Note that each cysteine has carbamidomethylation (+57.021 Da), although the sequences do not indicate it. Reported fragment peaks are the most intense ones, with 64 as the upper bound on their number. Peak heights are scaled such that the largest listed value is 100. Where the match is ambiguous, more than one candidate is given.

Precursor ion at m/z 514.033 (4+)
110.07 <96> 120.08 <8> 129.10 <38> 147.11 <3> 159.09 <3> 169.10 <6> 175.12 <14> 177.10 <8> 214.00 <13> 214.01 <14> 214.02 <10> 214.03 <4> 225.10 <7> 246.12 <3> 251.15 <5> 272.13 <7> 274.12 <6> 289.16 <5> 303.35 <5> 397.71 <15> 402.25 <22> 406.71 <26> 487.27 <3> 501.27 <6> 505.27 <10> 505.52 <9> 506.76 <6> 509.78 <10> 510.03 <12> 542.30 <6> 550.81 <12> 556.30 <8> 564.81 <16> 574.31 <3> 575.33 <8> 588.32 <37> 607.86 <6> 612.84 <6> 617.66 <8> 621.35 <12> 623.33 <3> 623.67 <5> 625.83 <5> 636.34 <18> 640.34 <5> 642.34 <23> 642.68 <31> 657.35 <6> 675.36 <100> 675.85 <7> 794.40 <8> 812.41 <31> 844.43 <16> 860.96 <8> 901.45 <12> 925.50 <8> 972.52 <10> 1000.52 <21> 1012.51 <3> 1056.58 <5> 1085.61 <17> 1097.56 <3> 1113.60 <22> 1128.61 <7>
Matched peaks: y5 (675.36), H immonium (110.07), y4 (588.32), y17+++ iso1 (642.68), y6 (812.41), y6++ (406.71), y17+++ (642.34), y3 (402.25), b11++ (564.81), y6-H2O++ (397.71), y1 (175.12), parent-NH3++++ iso1 (510.03), b12++ (621.35), b9 (972.52), parent-NH3++++ (509.78), y7 (925.50), y6-H2O (794.40), b11-NH3++ (556.30), F immonium (120.08), y15++ (860.96), b11 (1128.61), HS internal (225.10), y2-NH3 (272.13), y12++ (675.85), SW internal (274.12), b10-NH3++ (506.76), b12-NH3++ (612.84), y5-H2O (657.35), b2-NH3 (169.10), y2 (289.16), y16+++ iso1 (623.67), IH internal (251.15), W immonium (159.09), y15+++ (574.31), SW-CO internal (246.12), y16+++ (623.33), b10-NH3 (1012.51)
ID: KGFTLRPGDGVIHSWLNR (confident)
Modifications: none
Chemical formula: C93H145N29O24
Calculated monoisotopic mass: 2052.1017 Da
Explained intensity: 67%
Backbone bonds with an ion: 12 of 17
Precursor neutral mass: 2052.103 Da
Residues the ladder does not order: T4-R6, P7-D9, G10-V11

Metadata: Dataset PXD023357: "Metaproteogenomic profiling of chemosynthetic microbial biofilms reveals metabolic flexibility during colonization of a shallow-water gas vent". The protein sample was treated with trypsin for digestion.